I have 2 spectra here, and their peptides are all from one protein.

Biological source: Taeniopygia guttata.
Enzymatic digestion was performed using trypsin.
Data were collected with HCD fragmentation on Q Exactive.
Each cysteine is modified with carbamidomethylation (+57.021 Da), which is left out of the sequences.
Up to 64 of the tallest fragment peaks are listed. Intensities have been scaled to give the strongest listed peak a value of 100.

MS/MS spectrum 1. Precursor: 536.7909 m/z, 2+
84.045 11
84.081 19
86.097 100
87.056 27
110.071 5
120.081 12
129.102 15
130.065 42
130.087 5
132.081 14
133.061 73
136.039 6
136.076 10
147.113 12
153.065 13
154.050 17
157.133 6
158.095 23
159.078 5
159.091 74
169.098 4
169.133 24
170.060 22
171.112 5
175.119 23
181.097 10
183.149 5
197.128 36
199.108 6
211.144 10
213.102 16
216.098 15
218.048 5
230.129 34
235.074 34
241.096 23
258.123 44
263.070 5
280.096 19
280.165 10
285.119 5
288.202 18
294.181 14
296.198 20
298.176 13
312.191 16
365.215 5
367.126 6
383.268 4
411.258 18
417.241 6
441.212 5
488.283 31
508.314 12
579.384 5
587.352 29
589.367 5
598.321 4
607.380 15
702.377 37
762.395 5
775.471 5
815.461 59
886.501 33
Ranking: {"WALDVAELR": 0.99}
Identified fragments:
y1 +R: 175.119
y2 +L: 288.202
y3 +E: 417.241
y4 +A: 488.283
y5 +V: 587.352
y5^2: 294.181
y6 +D: 702.377
y7 +L: 815.461
y8 +A: 886.501
b2 +WA: 258.123
y1-NH3: 158.095
a2: 230.129
int(VA): 171.112
E-H2O immonium: 84.045
L/I immonium: 86.097
W immonium: 159.091

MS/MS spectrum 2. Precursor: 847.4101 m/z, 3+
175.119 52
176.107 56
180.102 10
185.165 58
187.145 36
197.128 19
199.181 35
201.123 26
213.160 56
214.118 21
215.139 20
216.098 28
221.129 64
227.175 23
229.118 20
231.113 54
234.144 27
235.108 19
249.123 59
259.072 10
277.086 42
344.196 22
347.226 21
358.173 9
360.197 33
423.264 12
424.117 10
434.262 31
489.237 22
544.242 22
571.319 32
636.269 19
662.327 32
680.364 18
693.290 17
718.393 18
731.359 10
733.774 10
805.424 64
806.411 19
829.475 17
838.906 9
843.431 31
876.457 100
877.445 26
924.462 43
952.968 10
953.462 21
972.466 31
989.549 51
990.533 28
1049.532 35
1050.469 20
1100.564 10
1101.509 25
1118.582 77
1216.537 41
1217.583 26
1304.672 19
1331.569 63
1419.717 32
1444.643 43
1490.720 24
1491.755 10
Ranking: {"VLM[Oxidation]EM[Oxidation]GPPYADSVELASFHSISK": 0.99}
Identified fragments:
y2 +SK: 234.144
y3 +I: 347.226
y4 +S: 434.262
y5 +H: 571.319
y6 +F: 718.393
y7 +S: 805.424
y8 +A: 876.457
y9 +L: 989.549
y10 +E: 1118.582
y12 +SV: 1304.672
y13 +D: 1419.717
y14 +A: 1490.720
y17^2 +PPY: 924.462
y18^2 +G: 952.968
b2 +VL: 213.160
b3 +M[Oxidation]: 360.197
b4 +E: 489.237
b5 +M[Oxidation]: 636.269
b6 +G: 693.290
b9 +PPY: 1050.469
y10-H2O: 1100.564
a2: 185.165
int(SI): 201.123
int(VE): 229.118
int(YA): 235.108
int(M[Oxidation]E-H2O): 259.072
int(M[Oxidation]E): 277.086
int(PPY): 358.173
int(M[Oxidation]EM[Oxidation]): 424.117
int(PPYAD): 544.242
y18^2 M+1: 953.462

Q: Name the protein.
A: Alanine aminotransferase 1 (LOC121469315, A0A674HH13).

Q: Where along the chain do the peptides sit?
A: WALDVAELR (211-219), VLMEMGPPYADSVELASFHSISK (289-311).

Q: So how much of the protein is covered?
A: Of 493 residues, they cover 32 (6%).